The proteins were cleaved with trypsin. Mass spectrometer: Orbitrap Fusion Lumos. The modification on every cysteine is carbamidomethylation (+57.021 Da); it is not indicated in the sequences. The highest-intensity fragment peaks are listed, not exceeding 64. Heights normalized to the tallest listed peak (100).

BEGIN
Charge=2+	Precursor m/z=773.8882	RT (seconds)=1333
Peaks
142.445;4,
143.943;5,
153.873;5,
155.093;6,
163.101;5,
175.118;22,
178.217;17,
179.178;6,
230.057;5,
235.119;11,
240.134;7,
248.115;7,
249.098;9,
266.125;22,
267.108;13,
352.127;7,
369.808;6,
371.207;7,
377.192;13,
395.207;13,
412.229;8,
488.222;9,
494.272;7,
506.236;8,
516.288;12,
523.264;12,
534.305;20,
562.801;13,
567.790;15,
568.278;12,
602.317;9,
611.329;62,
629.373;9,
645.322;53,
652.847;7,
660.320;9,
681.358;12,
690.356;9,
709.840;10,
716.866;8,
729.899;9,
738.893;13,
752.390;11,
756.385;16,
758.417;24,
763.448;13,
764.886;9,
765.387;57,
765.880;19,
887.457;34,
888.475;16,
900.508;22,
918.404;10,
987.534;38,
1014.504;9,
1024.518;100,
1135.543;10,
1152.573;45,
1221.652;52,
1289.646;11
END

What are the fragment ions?
175.118 is y1 +R, 516.288 is y4 +QNV, 629.373 is y5 +I, 758.417 is y6 +E, 887.457 is y7 +E, 1024.518 is y8 +H, 1152.573 is y9 +Q, 1289.646 is y10 +H, 645.322 is y10++, 709.840 is y11++ +E, 395.207 is b3 +KEH, 523.264 is b4 +Q, 660.320 is b5 +H, 918.404 is b7 +EE, 371.207 is y3-NH3, 1135.543 is y9-NH3, 567.790 is y9-H2O++, 568.278 is y9-NH3++, 240.134 is b2-H2O, 377.192 is b3-H2O, 506.236 is b4-NH3, 764.886 is parent-H2O++, 249.098 is int. EH-H2O, 266.125 is int. HQ, 267.108 is int. EH

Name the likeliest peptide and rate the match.
KEHQHEEIQNVR (99%)